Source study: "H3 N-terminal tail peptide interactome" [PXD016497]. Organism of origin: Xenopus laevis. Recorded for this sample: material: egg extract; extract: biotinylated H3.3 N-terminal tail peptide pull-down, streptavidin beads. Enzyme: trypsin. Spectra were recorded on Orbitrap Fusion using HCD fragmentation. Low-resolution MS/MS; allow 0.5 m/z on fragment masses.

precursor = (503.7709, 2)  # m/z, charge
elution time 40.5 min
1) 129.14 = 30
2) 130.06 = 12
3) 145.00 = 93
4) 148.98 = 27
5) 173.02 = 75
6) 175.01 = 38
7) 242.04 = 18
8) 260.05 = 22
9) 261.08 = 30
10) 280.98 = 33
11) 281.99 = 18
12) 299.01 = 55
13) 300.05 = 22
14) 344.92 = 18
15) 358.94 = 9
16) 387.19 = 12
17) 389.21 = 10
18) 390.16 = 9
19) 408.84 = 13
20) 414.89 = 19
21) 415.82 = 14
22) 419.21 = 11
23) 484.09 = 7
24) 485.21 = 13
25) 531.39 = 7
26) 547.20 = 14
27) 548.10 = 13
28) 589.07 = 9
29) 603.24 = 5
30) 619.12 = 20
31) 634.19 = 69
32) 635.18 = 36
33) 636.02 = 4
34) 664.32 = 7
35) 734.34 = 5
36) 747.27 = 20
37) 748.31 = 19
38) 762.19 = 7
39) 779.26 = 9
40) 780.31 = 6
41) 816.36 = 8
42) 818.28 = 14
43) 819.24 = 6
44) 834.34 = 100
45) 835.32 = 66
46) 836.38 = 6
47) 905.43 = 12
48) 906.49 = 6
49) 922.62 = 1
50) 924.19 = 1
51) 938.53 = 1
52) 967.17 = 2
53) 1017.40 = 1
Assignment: TASLSQMLR (99%)
Chemical formula: C41H75N13O14S; Calculated monoisotopic mass: 1005.5277 Da; Error: -0.5 ppm; Share of listed intensity explained: 56%; Cleavages seen: 7 of 8; Measured neutral mass: 1005.527 Da; Residues the ladder does not order: M7-L8
Fragment matches: 175.01 y1, 419.21 y3, 547.20 y4, 634.19 y5, 747.27 y6, 834.34 y7, 905.43 y8, 173.02 b2, 260.05 b3, 816.36 y7-H2O, 408.84 y7-H2O²⁺, 242.04 b3-H2O, 145.00 a2, 635.18 y5 isotope, 835.32 y7 isotope, 906.49 y8 isotope